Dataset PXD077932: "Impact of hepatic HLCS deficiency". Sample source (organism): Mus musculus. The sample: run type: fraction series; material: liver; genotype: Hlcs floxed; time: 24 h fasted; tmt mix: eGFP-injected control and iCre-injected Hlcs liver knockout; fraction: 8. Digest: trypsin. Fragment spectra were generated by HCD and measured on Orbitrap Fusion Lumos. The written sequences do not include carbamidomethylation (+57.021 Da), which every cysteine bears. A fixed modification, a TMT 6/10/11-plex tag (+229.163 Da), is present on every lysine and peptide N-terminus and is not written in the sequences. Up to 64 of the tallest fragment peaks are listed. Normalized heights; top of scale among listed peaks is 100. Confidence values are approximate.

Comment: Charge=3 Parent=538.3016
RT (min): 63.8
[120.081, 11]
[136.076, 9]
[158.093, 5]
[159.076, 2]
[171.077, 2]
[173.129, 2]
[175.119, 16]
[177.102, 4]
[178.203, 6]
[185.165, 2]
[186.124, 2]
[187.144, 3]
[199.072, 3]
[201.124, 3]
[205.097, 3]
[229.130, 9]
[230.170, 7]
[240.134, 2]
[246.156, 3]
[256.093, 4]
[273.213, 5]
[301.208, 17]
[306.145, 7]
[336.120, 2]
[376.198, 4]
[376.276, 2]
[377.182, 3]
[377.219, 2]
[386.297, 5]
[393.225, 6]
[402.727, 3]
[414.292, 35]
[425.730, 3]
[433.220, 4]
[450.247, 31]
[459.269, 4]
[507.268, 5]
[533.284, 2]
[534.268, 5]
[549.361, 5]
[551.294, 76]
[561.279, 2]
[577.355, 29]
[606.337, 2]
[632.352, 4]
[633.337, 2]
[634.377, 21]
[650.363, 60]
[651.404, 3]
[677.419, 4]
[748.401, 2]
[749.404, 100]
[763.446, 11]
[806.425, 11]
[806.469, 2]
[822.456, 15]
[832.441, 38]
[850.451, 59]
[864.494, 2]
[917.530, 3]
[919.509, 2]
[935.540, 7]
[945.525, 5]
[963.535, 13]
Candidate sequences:
* ALYGDTLVTGFAR [high, 99%]
Modified residues: only the fixed ones
Formula: C71[13C]4H118N17[15N]O21
Calculated mass: 1611.8823 Da
Error: +0.4 ppm
Bond coverage: 12 of 12
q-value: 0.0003
Taxon: Mus musculus
Observed mass: 1611.883 Da
Assignments: 120.081 imm(F); 136.076 imm(Y); 158.093 y1-NH3; 159.076 internal TG; 173.129 internal VT-CO; 175.119 y1; 177.102 internal GF-CO; 201.124 internal VT; 205.097 internal GF; 229.130 y2-NH3; 230.170 cleaved tag; 246.156 y2; 273.213 a1; 301.208 b1; 306.145 internal TGF; 336.120 internal YGD; 376.198 y3-NH3; 377.182 internal TGFA; 386.297 a2; 393.225 y3; 414.292 b2; 433.220 y4-NH3; 450.247 y4; 533.284 y5-H2O; 534.268 y5-NH3; 549.361 a3; 551.294 y5; 577.355 b3; 632.352 y6-H2O; 633.337 y6-NH3; 634.377 b4; 650.363 y6; 749.404 b5; 763.446 y7; 822.456 a6; 832.441 b6-H2O; 850.451 b6; 864.494 y8; 935.540 a7; 945.525 b7-H2O; 963.535 b7